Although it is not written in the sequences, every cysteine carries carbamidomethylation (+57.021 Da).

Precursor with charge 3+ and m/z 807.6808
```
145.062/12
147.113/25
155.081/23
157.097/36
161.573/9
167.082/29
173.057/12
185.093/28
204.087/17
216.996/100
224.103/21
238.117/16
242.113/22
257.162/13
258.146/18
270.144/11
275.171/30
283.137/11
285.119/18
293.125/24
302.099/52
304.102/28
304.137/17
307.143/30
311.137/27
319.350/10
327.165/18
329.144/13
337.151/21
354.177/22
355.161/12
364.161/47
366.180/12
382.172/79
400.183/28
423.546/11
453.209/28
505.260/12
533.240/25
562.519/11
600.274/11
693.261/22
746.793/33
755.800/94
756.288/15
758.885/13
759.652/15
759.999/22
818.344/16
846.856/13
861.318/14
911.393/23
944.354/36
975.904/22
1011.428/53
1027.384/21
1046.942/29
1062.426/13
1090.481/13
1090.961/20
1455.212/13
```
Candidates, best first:
* SGPSAAEEEEEEERQSGNTEQK (90%)
Elemental formula: C94H149N29O46
Precursor mass error: -0.2 ppm
Matched intensity: 34%
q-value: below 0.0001
Protein match: PDS5 cohesin associated factor B (PDS5B, F1N7G8)
Organism: Bos taurus
Matched peaks:
```
145.062/12 (b2)
147.113/25 (y1)
155.081/23 (none)
157.097/36 (none)
161.573/9 (none)
167.082/29 (none)
173.057/12 (none)
185.093/28 (none)
204.087/17 (none)
216.996/100 (none)
224.103/21 (b3-H2O)
238.117/16 (none)
242.113/22 (b3)
257.162/13 (y2-H2O)
258.146/18 (y2-NH3)
270.144/11 (none)
275.171/30 (y2)
283.137/11 (none)
285.119/18 (none)
293.125/24 (none)
302.099/52 (none)
304.102/28 (none)
304.137/17 (none)
307.143/30 (none)
311.137/27 (b4-H2O)
319.350/10 (none)
327.165/18 (internal PSAA)
329.144/13 (b4)
337.151/21 (none)
354.177/22 (none)
355.161/12 (none)
364.161/47 (none)
366.180/12 (none)
382.172/79 (b5-H2O)
400.183/28 (b5)
423.546/11 (none)
453.209/28 (b6-H2O)
505.260/12 (y4)
533.240/25 (none)
562.519/11 (none)
600.274/11 (b7)
693.261/22 (none)
746.793/33 (none)
755.800/94 (none)
756.288/15 (none)
758.885/13 (none)
759.652/15 (none)
759.999/22 (none)
818.344/16 (none)
846.856/13 (y14++)
861.318/14 (none)
911.393/23 (y15++)
944.354/36 (none)
975.904/22 (y16++)
1011.428/53 (y17++)
1027.384/21 (none)
1046.942/29 (y18++)
1062.426/13 (none)
1090.481/13 (y19++)
1090.961/20 (none)
1455.212/13 (none)
```

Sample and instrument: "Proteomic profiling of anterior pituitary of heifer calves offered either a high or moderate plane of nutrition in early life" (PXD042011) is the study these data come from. The sample was prepared from Bos taurus. The study asks how an enhanced plane of nutrition in early life affects the anterior pituitary proteome of heifer calves. Calves were fed a high or moderate plane of nutrition from 3 to 21 weeks of age. Anterior pituitary tissue was then harvested for label-free proteomics. Sample conditions: material: anterior pituitary; time: 21 weeks of age. Peptides were produced with trypsin as the protease. Spectra from Q Exactive HF, fragmentation method HCD.